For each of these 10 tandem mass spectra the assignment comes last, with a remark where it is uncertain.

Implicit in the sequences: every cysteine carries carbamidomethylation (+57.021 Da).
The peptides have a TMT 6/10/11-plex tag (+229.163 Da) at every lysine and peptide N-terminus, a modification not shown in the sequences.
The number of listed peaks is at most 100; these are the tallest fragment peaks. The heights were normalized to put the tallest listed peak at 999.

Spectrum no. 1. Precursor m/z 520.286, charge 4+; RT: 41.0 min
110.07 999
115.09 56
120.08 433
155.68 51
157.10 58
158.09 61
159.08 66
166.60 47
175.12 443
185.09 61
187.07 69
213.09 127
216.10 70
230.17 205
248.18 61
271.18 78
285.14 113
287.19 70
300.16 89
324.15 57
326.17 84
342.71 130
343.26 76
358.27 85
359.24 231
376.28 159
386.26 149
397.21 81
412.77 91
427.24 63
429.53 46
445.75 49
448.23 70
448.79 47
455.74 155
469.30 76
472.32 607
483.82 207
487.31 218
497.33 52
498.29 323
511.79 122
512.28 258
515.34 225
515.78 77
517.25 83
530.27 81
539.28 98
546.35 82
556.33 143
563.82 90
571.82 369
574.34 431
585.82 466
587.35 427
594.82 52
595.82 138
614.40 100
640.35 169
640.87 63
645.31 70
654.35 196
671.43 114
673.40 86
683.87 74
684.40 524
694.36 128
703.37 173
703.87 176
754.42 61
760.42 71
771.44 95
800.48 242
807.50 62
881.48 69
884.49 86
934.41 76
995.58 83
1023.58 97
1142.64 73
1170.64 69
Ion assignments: no ion series assigned
Putative peptide: unassigned

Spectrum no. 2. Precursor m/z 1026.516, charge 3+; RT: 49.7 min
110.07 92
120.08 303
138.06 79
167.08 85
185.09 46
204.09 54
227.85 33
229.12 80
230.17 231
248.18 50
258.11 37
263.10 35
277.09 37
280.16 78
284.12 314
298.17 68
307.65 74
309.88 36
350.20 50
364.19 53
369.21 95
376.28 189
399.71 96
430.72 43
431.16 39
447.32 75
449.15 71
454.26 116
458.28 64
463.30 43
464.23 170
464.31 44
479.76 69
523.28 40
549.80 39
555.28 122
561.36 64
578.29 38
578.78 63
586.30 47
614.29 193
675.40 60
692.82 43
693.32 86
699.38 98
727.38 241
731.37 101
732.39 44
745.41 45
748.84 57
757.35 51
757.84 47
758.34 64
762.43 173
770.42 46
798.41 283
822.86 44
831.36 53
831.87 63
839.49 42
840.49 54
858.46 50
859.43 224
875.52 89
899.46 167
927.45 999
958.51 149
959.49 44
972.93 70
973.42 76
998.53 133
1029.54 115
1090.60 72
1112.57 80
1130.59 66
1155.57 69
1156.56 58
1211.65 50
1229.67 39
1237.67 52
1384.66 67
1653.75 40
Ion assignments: y1 +K 376.28 | y2 +A 447.32 | y3 +N 561.36 | y4 +N 675.40 | y5 +S 762.43 | y6 +L 875.52 | y8 +SQ 1090.60 | y9 +F 1237.67 | b2 +EV 458.28 | b5 +SAD 731.37 | b6 +Q 859.43 | b7 +V 958.51 | b8 +A 1029.54 | b9 +T 1130.59 | b10 +V 1229.67 | y5-NH3 745.41 | b9-H2O 1112.57 | b10-H2O 1211.65 | int M(+15.99)WD 449.15 | Imm-F 120.08 | whole tag 230.17
Putative peptide: EVSADQVATVM(+15.99)WDYFSQLSNNAK
Confidence: 0.65
Lower-ranked matches: EVSADQVATVMW(+15.99)DYFSQLSNNAK (0.30)
Same sequence; the site is what is uncertain.

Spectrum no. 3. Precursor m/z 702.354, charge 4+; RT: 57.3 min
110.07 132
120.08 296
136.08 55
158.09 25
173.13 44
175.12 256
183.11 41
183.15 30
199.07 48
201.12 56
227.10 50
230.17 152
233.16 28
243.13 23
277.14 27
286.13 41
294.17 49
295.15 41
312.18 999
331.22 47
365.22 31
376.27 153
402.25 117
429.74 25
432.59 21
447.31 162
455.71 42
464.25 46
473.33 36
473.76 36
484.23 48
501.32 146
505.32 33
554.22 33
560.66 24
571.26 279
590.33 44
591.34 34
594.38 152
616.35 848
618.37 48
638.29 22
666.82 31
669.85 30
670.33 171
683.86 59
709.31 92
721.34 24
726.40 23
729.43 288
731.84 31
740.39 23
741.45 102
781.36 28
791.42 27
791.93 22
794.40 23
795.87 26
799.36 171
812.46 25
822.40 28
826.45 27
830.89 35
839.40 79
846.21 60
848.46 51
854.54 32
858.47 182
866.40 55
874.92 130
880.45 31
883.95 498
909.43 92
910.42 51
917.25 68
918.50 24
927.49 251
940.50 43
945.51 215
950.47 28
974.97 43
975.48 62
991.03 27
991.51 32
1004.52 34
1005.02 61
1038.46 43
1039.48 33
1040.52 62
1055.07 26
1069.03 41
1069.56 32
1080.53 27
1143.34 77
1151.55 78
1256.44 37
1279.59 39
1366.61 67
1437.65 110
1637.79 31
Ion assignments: y1 +R 175.12 | y2 +H 312.18 | y4 +GD 484.23 | y5 +S 571.26 | y5 2+ 286.13 | y6 +V 670.33 | y7 +E 799.36 | y9 +LQ 1040.52 | y13 2+ 731.84 | y14 2+ +Q 795.87 | y15 2+ +S 839.40 | y16 2+ +A 874.92 | y18 2+ +SL 974.97 | y19 2+ +E 1039.48 | b1 +T 331.22 | b2 +A 402.25 | b3 +V 501.32 | b4 +D 616.35 | b5 +L 729.43 | b6 +E 858.47 | b7 +S 945.51 | y1-NH3 158.09 | y2-H2O 294.17 | y2-NH3 295.15 | y5-NH3 554.22 | y7-H2O 781.36 | y8-H2O 909.43 | y8-NH3 910.42 | y8-NH3 2+ 455.71 | y15-NH3 2+ 830.89 | y16-NH3 2+ 866.40 | b7-H2O 927.49 | a3 473.33 | int SL-CO 173.13 | int SL-H2O 183.11 | int SL 201.12 | int LE 243.13 | Imm-H 110.07 | whole tag 230.17
Putative peptide: TAVDLESLASQLTADLQEVSGDHR, carrying a sodium ion in place of a proton (+21.982 Da) at an undetermined site
Confidence: 0.90

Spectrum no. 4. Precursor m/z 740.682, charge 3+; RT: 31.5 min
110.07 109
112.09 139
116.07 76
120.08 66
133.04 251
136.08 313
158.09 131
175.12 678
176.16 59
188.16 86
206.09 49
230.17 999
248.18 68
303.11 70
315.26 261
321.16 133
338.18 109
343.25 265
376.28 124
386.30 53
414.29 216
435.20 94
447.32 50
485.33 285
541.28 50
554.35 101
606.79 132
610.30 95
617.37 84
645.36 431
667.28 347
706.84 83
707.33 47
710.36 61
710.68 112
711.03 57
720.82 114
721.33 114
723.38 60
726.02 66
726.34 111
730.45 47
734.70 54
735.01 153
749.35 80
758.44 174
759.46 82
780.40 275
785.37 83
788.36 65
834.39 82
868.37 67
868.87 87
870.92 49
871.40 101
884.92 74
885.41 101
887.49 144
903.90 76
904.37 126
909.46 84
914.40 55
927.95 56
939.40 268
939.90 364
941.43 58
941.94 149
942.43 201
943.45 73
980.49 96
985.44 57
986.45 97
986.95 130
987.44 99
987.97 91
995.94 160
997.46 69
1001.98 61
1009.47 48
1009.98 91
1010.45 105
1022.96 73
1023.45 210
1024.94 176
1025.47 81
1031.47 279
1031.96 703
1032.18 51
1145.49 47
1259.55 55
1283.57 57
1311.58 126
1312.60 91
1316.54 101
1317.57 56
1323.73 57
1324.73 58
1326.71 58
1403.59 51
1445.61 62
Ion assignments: y1 +R 175.12 | y2 +Y 338.18 | y5 +GTN 610.30 | y6 +L 723.38 | y7 +G 780.40 | y17 2+ 939.40 | b1 +L 343.25 | b2 +A 414.29 | b3 +A 485.33 | b4 +C 645.36 | b5 +L 758.44 | b6 +E(+21.98) 909.46 | y1-NH3 158.09 | y2-NH3 321.16 | y3-NH3 435.20 | a1 315.26 | a2 386.30 | a5 730.45 | precursor-NH3 3+ 735.01 | int AAC 303.11 | Imm-R-NH3 112.09 | Imm-C(cam) 133.04 | Imm-Y 136.08 | whole tag 230.17 | y17 2+ iso1 939.90
Putative peptide: LAACLEGNCAEGLGTNYR + a sodium ion in place of a proton (+21.982 Da) (site open)
Confidence: 0.90

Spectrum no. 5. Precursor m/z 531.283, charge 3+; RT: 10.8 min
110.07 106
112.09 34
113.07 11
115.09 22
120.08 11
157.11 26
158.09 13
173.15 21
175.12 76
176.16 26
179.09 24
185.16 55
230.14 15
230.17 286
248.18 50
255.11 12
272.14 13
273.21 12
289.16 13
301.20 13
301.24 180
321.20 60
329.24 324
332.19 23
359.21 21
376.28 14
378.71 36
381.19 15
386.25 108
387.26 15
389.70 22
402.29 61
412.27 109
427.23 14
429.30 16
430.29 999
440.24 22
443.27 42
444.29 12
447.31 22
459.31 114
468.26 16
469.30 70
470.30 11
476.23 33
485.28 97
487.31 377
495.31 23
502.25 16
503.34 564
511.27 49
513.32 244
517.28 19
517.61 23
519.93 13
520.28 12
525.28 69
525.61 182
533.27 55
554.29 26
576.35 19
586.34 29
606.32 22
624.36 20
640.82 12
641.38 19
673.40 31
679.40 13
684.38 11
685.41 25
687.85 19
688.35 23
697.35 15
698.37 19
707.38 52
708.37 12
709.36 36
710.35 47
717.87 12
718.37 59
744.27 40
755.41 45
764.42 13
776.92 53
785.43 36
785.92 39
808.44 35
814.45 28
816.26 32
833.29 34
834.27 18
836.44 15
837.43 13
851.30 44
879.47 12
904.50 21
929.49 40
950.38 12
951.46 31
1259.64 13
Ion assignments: y1 +R 175.12 | y3 +GG 289.16 | y5 +PV 485.28 | y6 +R 641.38 | y6 2+ 321.20 | y7 2+ +D 378.71 | y11 2+ 606.32 | b1 +E(+21.98) 381.19 | b4 +QVV 707.38 | b5 +E 836.44 | b6 +D 951.46 | b7 2+ +R 554.29 | b11 2+ 709.36 | y1-H2O 157.11 | y1-NH3 158.09 | y3-NH3 272.14 | y5-NH3 468.26 | y6-NH3 624.36 | a5 808.44 | precursor-H2O 3+ 525.28 | precursor-NH3 3+ 525.61 | Imm-R-NH3 112.09 | whole tag 230.17
Putative peptide: EQVVEDRPVGGR with a sodium ion in place of a proton (+21.982 Da) (unlocalised)
Confidence: 0.40

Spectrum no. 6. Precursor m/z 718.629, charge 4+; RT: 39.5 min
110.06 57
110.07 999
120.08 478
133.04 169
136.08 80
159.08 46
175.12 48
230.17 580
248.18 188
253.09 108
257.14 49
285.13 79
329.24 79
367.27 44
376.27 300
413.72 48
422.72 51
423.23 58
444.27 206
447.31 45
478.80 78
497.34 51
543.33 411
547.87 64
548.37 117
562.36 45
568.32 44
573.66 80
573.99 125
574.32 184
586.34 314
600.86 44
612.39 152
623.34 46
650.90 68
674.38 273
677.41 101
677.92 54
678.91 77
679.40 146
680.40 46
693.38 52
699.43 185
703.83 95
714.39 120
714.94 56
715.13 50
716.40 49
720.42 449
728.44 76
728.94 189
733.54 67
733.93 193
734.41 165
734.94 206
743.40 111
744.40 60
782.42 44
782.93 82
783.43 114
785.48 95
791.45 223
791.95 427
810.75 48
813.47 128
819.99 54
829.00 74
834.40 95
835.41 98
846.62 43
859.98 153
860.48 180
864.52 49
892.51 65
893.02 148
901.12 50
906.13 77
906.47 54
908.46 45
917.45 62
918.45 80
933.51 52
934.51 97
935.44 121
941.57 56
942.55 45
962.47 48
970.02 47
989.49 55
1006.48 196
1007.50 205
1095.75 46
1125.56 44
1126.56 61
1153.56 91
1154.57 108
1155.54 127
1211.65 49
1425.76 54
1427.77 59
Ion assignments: y1 +K 376.27 | y2 +K 733.54 | y2 2+ 367.27 | y3 +L 846.62 | y4 2+ +F 497.34 | y5 2+ +T 547.87 | y6 2+ +E 612.39 | y8 2+ +NE 733.93 | y9 2+ +D 791.45 | y10 2+ +H 859.98 | y10 3+ 573.66 | y11 2+ +F 933.51 | b1 +V 329.24 | b2 +D 444.27 | b3 +V 543.33 | b4 +M 674.38 | b5 +C 834.40 | b6 +T 935.44 | b7 +A 1006.48 | b8 +F 1153.56 | y9-NH3 2+ 782.93 | b6-H2O 917.45 | a8 1125.56 | Imm-H 110.07 | Imm-F 120.08 | Imm-C(cam) 133.04 | whole tag 230.17 | y10 3+ iso1 573.99 | y10 3+ iso2 574.32 | y9-NH3 2+ iso1 783.43 | b5 iso1 835.41 | b8 iso1 1154.57
Putative peptide: VDVMCTAFHDNEETFLKK
Confidence: 0.99
Formula: C119[13C]12H206N27[15N]3O37S2; Backbone bonds with an ion: 16 of 17; Stretches of unproven order: N11-E12

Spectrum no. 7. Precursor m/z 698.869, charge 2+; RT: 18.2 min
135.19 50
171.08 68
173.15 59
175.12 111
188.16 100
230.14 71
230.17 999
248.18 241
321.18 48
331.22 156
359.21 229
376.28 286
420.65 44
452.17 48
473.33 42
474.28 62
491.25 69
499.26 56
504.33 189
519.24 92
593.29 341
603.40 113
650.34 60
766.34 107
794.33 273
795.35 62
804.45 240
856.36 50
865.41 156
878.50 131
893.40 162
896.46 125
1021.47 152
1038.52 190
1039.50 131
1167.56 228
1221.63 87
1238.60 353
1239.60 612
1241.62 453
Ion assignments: y1 +K 376.28 | y2 +Q 504.33 | y3 +V 603.40 | y5 +GW(+31.99) 878.50 | y6 +C 1038.52 | b1 +E 359.21 | b2 +C 519.24 | b4 +GW(+31.99) 794.33 | b5 +V 893.40 | b6 +Q 1021.47 | y4-NH3 804.45 | a1 331.22 | a2 491.25 | a4 766.34 | a5 865.41 | whole tag 230.17
Putative peptide: ECGW(+31.99)VQK
Confidence: 0.90
Formula: C55[13C]8H99N13[15N]2O18S; Backbone bonds with an ion: 5 of 6; Stretches of unproven order: G3-W4

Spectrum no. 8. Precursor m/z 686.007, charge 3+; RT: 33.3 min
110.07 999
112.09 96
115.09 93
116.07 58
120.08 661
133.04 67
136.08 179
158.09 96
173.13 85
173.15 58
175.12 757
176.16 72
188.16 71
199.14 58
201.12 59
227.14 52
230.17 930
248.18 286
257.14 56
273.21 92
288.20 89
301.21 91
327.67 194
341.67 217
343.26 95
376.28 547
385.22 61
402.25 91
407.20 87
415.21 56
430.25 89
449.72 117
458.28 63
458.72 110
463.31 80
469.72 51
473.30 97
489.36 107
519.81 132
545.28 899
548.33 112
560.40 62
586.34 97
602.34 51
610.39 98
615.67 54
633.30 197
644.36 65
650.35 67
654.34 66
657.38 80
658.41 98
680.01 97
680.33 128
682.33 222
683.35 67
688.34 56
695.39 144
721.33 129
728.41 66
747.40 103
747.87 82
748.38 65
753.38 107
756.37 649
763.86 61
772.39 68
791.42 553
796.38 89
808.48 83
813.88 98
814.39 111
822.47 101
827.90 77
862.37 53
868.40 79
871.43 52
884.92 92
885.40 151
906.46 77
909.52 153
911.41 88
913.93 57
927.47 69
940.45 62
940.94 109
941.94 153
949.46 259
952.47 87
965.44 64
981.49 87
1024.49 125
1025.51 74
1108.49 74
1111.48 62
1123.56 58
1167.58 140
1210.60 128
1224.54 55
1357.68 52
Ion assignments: y1 +R 175.12 | y2 +I 288.20 | y3 +N 402.25 | y5 +NQ 644.36 | y6 +F 791.42 | y12 2+ 756.37 | y13 2+ +D 813.88 | b1 +A 301.21 | b2 +E 430.25 | b3 +D 545.28 | b4 +H 682.33 | b4 2+ 341.67 | b5 2+ +F 415.21 | b6 2+ +S 458.72 | b9 2+ +VID(+21.98) 633.30 | b11 2+ +FN 763.86 | b12 2+ +Q 827.90 | b13 2+ +N 884.92 | y1-NH3 158.09 | y3-NH3 385.22 | y4-NH3 2+ 257.14 | y7-NH3 911.41 | y8-NH3 1024.49 | y9-NH3 1123.56 | y10-NH3 1210.60 | y11-NH3 1357.68 | y12-NH3 2+ 747.87 | b6-H2O 2+ 449.72 | a1 273.21 | a4 654.34 | precursor-H2O 3+ 680.01 | precursor-NH3 3+ 680.33 | Imm-H 110.07 | Imm-R-NH3 112.09 | Imm-F 120.08 | whole tag 230.17
Putative peptide: AEDHFSVIDFNQNIR and a sodium ion in place of a proton (+21.982 Da), position not fixed by the fragments
Confidence: 0.90

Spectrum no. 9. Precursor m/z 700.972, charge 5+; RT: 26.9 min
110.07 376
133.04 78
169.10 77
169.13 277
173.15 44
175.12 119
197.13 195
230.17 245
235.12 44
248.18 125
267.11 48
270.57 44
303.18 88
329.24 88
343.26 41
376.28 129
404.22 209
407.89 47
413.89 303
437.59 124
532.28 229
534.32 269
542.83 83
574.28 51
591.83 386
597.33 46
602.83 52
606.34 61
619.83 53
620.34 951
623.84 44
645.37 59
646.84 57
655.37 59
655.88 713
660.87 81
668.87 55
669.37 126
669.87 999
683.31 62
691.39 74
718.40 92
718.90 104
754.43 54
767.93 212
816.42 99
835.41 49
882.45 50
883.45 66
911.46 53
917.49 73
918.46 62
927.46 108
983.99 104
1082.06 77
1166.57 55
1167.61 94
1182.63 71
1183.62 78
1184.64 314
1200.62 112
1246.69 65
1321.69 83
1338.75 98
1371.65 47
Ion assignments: y1 +R 175.12 | y2 +Q 303.18 | y3 +T 404.22 | y4 +Q 532.28 | y5 +L 645.37 | y7 +GN 816.42 | y8 +T 917.49 | y11 +PAV 1184.64 | y16 2+ 927.46 | y17 2+ +I 983.99 | y19 2+ +PV 1082.06 | b1 +V 329.24 | b5 2+ 534.32 | b6 +D 1182.63 | b6 2+ 591.83 | b7 2+ +G 620.34 | b7 3+ 413.89 | b8 +V 1338.75 | b8 2+ 669.87 | b9 2+ +P 718.40 | b10 2+ +V 767.93 | y11-NH3 1167.61 | y16-H2O 2+ 918.46 | b8-NH3 1321.69 | b8-H2O 2+ 660.87 | int PA 169.10 | int VP-CO 169.13 | int VP 197.13 | Imm-H 110.07 | Imm-C(cam) 133.04 | whole tag 230.17 | b9 2+ iso1 718.90
Putative peptide: VHKEDDGVPVICQVEH(+15.99)PAVTGNLQTQR
Confidence: 0.40
Lower-ranked matches: VHKEDDGVPVICQVEHP(+15.99)AVTGNLQTQR (0.10)
Same sequence; the site is what is uncertain.

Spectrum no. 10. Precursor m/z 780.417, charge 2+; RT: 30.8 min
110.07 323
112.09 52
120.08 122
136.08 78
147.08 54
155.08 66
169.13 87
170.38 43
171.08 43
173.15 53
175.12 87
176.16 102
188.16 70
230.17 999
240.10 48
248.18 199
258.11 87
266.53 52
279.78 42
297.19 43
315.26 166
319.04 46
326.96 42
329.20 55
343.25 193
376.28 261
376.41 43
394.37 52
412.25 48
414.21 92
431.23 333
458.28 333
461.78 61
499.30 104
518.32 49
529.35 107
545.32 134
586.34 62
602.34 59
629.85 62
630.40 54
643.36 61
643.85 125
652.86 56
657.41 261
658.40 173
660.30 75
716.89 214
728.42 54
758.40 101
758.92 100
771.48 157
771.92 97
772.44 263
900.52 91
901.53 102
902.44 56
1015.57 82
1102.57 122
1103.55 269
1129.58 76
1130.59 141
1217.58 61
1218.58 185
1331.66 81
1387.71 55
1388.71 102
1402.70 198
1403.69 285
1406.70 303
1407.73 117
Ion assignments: y1 +Q 147.08 | y3 +RQ 431.23 | y5 +ND 660.30 | y7 +LE 902.44 | y9 +SL 1102.57 | y10 +D 1217.58 | b1 +I 343.25 | b2 +D 458.28 | b3 +S 545.32 | b4 +L 658.40 | b5 +L 771.48 | b6 +E 900.52 | b8 +ND 1129.58 | b9 2+ +R 643.36 | y2-NH3 258.11 | y3-NH3 414.21 | a1 315.26 | a4 630.40 | Imm-R-NH3 112.09 | whole tag 230.17 | b6 iso1 901.53
Putative peptide: IDSLLENDRQQ
Confidence: 0.99
Formula: C62[13C]4H111N18[15N]O24; Backbone bonds with an ion: 9 of 10; Stretches of unproven order: N7-D8

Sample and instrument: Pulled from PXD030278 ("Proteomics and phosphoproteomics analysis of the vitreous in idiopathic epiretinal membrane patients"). In terms of species, the sample is from Homo sapiens. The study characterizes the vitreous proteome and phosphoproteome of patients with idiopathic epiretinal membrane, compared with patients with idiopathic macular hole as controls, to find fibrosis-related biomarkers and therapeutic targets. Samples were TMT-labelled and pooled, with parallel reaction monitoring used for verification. Enzyme: trypsin. The instrument in this experiment was Orbitrap Exploris 480; ions were fragmented by HCD.